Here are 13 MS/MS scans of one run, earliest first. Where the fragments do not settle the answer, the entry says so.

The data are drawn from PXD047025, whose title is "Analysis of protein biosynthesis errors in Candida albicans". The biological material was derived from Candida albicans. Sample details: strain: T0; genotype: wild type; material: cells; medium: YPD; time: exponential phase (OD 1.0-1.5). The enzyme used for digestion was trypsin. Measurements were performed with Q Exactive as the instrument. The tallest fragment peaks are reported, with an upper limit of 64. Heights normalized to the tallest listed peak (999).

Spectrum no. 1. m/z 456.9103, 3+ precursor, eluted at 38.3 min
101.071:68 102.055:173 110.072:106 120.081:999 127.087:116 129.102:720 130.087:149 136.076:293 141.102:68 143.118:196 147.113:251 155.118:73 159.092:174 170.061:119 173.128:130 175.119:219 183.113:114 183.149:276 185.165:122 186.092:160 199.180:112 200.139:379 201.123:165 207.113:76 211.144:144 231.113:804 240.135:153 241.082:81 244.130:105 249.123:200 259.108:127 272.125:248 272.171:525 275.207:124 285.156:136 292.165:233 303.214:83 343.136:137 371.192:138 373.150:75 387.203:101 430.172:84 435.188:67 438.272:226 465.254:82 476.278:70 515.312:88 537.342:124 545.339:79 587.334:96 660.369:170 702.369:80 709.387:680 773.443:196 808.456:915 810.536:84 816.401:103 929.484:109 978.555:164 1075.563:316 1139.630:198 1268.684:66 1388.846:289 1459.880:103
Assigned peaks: y1 +K (147.113), y2 +K (275.207), y3 +Y (438.272), y4 +V (537.342), y5 +D[Carbamidomethyl] (709.387), y6 +V (808.456), y8 +GL (978.555), y1-H2O (129.102), y1-NH3 (130.087), y9-NH3 (1075.563), b2-H2O (259.108), b3-H2O (373.150), b4-H2O (430.172), a1 (102.055), a2 (249.123), int. NGL (285.156), int. VD[Carbamidomethyl]V (371.192), int. D[Carbamidomethyl]VY (435.188), imm. F (120.081), imm. Y (136.076)
Hits:
1. EFNGLVD[Carbamidomethyl]VYKK	0.90
Mods: carbamidomethylation on D7; Residues whose order the peaks leave open: E1-N3, G4-L5

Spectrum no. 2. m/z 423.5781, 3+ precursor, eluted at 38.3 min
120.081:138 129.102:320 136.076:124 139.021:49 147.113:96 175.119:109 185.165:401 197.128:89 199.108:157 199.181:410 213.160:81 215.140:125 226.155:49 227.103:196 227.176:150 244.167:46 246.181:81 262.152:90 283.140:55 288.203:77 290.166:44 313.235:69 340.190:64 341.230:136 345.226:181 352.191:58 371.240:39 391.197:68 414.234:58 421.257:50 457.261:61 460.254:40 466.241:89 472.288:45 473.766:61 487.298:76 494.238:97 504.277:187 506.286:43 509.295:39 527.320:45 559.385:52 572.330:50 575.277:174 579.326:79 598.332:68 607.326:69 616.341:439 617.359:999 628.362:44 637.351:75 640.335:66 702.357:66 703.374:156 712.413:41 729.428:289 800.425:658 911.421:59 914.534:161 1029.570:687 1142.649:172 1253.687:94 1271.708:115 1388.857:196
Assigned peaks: y1 +R (175.119), y2 +I (288.203), y3 +D[Carbamidomethyl] (460.254), y4 +D (575.277), y5 +K (703.374), y5²⁺ (352.191), y6 +P (800.425), y7²⁺ +L (457.261), a2 (215.140)
Hits:
1. ELLLPKDD[Carbamidomethyl]IR	0.50
2. ELLLPKD[Carbamidomethyl]DIR	0.20
The site of the modification is ambiguous.

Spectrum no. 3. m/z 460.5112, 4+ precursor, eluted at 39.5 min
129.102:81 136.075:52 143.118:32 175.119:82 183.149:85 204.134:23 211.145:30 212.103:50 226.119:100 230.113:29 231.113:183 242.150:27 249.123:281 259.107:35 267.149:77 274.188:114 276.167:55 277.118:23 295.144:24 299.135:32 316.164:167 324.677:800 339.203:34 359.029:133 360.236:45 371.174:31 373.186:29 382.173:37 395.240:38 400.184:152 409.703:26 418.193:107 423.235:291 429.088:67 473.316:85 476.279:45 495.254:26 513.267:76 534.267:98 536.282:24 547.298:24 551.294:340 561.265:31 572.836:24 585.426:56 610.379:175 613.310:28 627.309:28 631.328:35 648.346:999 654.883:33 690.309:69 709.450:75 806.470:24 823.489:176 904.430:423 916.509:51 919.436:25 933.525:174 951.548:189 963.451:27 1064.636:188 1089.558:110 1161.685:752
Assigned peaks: no ion series assigned
Hits: no reliable match

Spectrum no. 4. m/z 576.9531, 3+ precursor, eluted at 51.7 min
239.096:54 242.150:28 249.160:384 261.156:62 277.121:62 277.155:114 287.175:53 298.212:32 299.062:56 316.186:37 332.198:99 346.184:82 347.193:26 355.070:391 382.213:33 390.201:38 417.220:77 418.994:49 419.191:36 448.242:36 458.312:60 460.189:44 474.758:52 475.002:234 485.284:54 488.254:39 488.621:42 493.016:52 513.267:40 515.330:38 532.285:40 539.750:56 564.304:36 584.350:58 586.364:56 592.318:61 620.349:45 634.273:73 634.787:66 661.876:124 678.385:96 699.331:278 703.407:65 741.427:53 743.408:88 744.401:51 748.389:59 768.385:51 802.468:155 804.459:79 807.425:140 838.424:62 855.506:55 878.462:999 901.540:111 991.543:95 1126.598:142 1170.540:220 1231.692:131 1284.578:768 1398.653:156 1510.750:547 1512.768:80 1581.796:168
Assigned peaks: y4 (458.312), y5 +Q (586.364), y7²⁺ +DH[Carbamidomethyl] (448.242), y9 +C[Carbamidomethyl]D (1170.540), y10 +N (1284.578), y11²⁺ +L (699.331), y12 +L (1510.750), y13 +A (1581.796), b3 +FAL (332.198), y6-NH3²⁺ (382.213), y7-NH3 (878.462), y10-NH3²⁺ (634.273), int. ALL (298.212)
Hits:
1. FALLNC[Carbamidomethyl]DDH[Carbamidomethyl]QGLLR	0.45
2. FALLNC[Carbamidomethyl]DD[Carbamidomethyl]HQGLLR	0.25
The site of the modification is ambiguous.

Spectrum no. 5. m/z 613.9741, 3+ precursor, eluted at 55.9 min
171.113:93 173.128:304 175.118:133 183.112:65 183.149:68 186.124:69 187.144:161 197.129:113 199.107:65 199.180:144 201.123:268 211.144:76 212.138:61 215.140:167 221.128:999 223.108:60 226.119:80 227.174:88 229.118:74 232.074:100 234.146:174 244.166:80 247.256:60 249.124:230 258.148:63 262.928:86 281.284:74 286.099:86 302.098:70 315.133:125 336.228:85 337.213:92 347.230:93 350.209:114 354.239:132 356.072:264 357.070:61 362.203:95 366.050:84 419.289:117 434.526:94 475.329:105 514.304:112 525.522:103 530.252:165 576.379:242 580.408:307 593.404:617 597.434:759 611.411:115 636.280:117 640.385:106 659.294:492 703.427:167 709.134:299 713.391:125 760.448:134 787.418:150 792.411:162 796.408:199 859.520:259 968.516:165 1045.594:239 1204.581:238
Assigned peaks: y2 +SK (234.146), y3 +L (347.230), y4 +K (475.329), y6 +D[Carbamidomethyl]L (760.448), y7 +V (859.520), y8 +W (1045.594), y13²⁺ (796.408), b2 +TF (249.124), y8-H2O²⁺ (514.304), a2 (221.128)
Hits:
1. TFTDSNEWVD[Carbamidomethyl]LKLSK	0.65

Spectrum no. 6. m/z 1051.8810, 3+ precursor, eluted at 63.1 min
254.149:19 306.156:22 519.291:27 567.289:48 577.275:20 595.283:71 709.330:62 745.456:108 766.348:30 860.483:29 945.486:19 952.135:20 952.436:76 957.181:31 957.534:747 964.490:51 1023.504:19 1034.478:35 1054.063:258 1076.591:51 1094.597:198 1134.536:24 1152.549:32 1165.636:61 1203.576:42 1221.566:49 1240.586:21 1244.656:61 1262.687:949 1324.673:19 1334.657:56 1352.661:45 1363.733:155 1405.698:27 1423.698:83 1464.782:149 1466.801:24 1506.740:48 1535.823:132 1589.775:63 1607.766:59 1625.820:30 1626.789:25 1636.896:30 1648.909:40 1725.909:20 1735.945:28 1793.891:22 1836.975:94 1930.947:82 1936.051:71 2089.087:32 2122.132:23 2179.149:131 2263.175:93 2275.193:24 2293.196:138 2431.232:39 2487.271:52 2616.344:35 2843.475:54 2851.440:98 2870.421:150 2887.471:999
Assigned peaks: y10 (1134.536), y11 +S (1221.566), b21²⁺ (1054.063), y11-H2O (1203.576), y18-H2O²⁺ (952.436), b3-H2O (254.149), b21-H2O (2089.087)
Hits:
1. ALSRKKPPVSPADANFGPVSSND[Carbamidomethyl]SVQNSVK	0.35

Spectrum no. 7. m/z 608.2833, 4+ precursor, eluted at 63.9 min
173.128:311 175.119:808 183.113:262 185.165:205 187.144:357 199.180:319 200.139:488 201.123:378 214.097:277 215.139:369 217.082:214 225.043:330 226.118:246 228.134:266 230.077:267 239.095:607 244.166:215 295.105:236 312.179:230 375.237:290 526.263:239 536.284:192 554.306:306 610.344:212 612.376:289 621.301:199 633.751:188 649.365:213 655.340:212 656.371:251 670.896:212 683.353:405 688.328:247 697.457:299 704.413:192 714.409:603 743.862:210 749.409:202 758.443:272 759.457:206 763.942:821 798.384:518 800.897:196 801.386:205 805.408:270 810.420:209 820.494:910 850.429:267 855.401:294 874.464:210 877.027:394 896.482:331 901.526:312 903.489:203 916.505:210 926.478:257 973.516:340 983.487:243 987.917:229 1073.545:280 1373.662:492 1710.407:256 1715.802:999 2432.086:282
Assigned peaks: y1 +R (175.119), y2 +H (312.179), y4 +EI (554.306), y5 +E (683.353), y6 +D (798.384), y7 +K (926.478), y8 +F (1073.545), y10 +D[Carbamidomethyl]Q (1373.662), y11²⁺ +L (743.862), y12²⁺ +N (800.897), y13 +D (1715.802)
Hits:
1. WWDNLDNLD[Carbamidomethyl]QFKDEEIHR	0.70

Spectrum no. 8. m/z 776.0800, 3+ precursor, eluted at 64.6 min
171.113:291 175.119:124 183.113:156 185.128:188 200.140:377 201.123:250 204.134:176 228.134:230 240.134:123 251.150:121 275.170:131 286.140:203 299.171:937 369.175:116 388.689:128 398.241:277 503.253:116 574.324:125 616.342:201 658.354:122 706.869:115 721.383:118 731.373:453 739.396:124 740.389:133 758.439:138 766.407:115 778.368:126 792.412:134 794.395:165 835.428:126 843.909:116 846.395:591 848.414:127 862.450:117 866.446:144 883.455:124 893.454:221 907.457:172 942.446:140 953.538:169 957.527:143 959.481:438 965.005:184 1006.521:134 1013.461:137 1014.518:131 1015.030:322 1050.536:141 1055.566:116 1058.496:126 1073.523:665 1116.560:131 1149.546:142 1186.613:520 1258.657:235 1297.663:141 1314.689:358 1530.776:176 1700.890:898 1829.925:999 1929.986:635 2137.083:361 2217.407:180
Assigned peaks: no ion series assigned
Hits: unassigned

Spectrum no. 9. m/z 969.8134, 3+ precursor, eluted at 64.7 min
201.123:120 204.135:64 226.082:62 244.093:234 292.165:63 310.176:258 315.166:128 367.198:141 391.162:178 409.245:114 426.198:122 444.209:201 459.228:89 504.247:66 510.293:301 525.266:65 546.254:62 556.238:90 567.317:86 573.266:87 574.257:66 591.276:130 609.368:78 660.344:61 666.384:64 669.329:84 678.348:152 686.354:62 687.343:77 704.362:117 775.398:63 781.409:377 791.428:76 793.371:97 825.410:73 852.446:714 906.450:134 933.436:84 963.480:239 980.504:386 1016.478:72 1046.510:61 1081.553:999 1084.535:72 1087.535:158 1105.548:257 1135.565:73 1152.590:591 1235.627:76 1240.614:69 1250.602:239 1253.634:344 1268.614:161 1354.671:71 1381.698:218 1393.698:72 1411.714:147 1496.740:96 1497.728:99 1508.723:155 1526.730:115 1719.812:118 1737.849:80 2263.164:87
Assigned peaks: y2 +YK (310.176), y3 +V (409.245), y4 +T (510.293), y6 +D[Carbamidomethyl]V (781.409), y7 +A (852.446), y8 +Q (980.504), y9 +T (1081.553), y10 +A (1152.590), y11 +T (1253.634), y13 +GT (1411.714), y14 +D (1526.730), b2 +SL (201.123), b3 +N (315.166), b4 +E (444.209), b5 +F (591.276), b6 +L (704.362), b7 +A (775.398), b10 +DKS (1105.548), b11 +Y (1268.614), b12 +I (1381.698), b13 +D (1496.740), y2-H2O (292.165), y8-NH3 (963.480), y10-NH3 (1135.565), y11-H2O (1235.627), y12-NH3²⁺ (669.329), y13-H2O (1393.698), y14-H2O (1508.723), b4-H2O (426.198), b5-H2O (573.266), b5-NH3 (574.257), b6-H2O (686.354), b10-H2O (1087.535), b11-H2O (1250.602), a11 (1240.614), int. NE-H2O (226.082), int. NE (244.093), int. NEF (391.162), int. LNEF (504.247)
Hits:
1. SLNEFLADKSYIDGTTATQAD[Carbamidomethyl]VTVYK	0.70

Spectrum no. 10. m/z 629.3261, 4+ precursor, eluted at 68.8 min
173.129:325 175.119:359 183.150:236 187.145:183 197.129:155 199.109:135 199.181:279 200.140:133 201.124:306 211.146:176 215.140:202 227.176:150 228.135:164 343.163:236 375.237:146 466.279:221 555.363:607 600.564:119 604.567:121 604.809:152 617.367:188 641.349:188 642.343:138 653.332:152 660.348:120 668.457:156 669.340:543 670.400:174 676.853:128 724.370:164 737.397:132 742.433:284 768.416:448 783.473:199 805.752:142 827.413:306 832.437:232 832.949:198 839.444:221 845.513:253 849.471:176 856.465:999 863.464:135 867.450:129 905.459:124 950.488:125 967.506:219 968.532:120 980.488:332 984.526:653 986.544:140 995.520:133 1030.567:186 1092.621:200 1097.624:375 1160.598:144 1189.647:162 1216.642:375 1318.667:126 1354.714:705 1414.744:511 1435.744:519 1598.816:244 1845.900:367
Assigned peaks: y1 +R (175.119), y3 +YK (466.279), y5 +LY (742.433), y6 +N (856.465), y7 +Q (984.526), y8 +L (1097.624), y9²⁺ +E[Carbamidomethyl] (642.343), y10 +A (1354.714), y19³⁺ (805.752), y19⁴⁺ (604.567), b2 +VP (197.129), b10 (1160.598), y6-NH3 (839.444), y7-NH3 (967.506), y10-NH3²⁺ (669.340)
Hits:
1. VPTDEEFKTIAE[Carbamidomethyl]LQNLYYKR	0.75

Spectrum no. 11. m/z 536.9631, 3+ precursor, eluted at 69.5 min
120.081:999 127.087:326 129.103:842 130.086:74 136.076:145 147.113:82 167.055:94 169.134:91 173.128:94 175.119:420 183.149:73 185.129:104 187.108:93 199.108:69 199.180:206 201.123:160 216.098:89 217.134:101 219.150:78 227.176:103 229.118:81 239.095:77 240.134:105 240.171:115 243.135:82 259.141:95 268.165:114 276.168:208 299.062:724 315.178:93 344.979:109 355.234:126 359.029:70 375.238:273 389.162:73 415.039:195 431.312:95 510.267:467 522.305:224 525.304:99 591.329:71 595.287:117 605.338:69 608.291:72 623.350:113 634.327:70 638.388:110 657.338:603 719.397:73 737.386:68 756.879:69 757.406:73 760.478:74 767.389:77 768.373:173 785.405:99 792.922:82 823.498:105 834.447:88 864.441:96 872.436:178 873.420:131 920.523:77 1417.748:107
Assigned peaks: y1 +R (175.119), y2 +T (276.168), y4 +SF (510.267), y5 +F (657.338), y6 +Q (785.405), y7 +S (872.436), b2 +[Carbamidomethyl]-PL (268.165), b4 +KE (525.304), b5 +L (638.388), y2-NH3 (259.141), y6-H2O (767.389), y6-NH3 (768.373), y12-NH3²⁺ (719.397), b12-NH3 (1417.748), a1 (127.087), a2 (240.171), int. VS (187.108), int. SQ (216.098), int. EL (243.135), imm. F (120.081)
Hits:
1. [Carbamidomethyl]-PLKELVSQFSFTR	0.70

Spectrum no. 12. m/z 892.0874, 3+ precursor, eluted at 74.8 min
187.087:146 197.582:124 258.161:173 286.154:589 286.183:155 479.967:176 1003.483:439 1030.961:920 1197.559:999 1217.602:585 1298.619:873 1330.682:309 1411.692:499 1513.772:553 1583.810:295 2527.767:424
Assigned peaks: y8 (1003.483), y10 +GH (1197.559), y11 +T (1298.619), y12 +L (1411.692), y14 +AT (1583.810), y18²⁺ (1030.961), b2 +VW (286.154), a2 (258.161)
Hits:
1. VWNTIGEC[Carbamidomethyl]MATLTGHND[Carbamidomethyl]WVSAVR	0.35

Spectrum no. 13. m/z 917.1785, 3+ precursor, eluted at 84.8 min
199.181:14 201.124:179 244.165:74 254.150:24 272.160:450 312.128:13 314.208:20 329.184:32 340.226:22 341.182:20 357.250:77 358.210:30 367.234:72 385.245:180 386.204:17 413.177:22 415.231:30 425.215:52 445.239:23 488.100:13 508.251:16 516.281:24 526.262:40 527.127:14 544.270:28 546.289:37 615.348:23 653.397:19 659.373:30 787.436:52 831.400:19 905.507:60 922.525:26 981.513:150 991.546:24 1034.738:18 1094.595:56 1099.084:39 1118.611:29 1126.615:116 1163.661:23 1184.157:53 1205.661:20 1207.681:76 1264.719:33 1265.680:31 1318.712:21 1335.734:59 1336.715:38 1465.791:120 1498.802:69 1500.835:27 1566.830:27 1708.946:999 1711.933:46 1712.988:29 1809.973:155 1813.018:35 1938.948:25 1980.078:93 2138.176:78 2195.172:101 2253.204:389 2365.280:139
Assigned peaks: y2 +PK (244.165), y3 +N (358.210), y4 +S (445.239), y5 +T (546.289), y6 +I (659.373), y7 +Q (787.436), y8 +H[Carbamidomethyl] (981.513), y9 +L (1094.595), y10 +L (1207.681), y11 +Q (1335.734), y12 +Y (1498.802), y14 +PL (1708.946), y15 +T (1809.973), y15²⁺ (905.507), y17 +GI (1980.078), y19 +GT (2138.176), y20 +G (2195.172), y21²⁺ +G (1126.615), y22 +I (2365.280), b2 +SI (201.124), b3 +A (272.160), b4 +L (385.245), y3-NH3 (341.182), y11-NH3 (1318.712), b3-H2O (254.150), b4-H2O (367.234), b11-H2O (922.525), a4 (357.250), int. GTGI (329.184), int. PLYQL (615.348)
Hits:
1. SIALIGGGTGITPLYQLLH[Carbamidomethyl]QITSNPK	0.90
Mods: carbamidomethylation on H19; Residues whose order the peaks leave open: S1-I2, G8-T9, G10-I11, P13-L14, P25-K26